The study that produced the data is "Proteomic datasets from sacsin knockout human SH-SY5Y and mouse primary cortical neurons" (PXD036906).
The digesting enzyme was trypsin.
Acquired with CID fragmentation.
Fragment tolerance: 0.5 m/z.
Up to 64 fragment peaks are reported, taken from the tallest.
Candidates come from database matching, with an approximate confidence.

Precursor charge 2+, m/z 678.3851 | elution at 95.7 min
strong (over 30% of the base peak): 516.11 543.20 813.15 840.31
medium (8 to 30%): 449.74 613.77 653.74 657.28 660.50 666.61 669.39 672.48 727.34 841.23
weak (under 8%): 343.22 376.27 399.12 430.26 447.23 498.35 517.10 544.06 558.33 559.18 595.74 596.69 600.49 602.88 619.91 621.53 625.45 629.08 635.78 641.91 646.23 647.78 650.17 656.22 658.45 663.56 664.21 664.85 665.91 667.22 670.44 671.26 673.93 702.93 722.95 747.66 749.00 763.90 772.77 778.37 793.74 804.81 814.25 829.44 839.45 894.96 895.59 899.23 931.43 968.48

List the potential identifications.
[TMT6plex]-ISIPSLPADDV
Confidence: high
Alternatives: none close

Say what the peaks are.
b1 = 343.22 | b2 = 430.26 | y5 = 516.11 | y5 13C = 517.10 | b3 = 543.20 | b3 13C = 544.06 | y6 = 629.08 | precursor-H2O 2+ = 669.39 | b5 = 727.34 | y8 = 813.15 | y8 13C = 814.25 | b6 = 840.31 | b6 13C = 841.23

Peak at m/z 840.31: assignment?
The ion at m/z 840.31 is b6, corresponding to the first 6 residues (ISIPSL), charge 1+.

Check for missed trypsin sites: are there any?
Missed sites: 0.

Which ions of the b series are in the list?
b1, b2, b3, b5 and b6.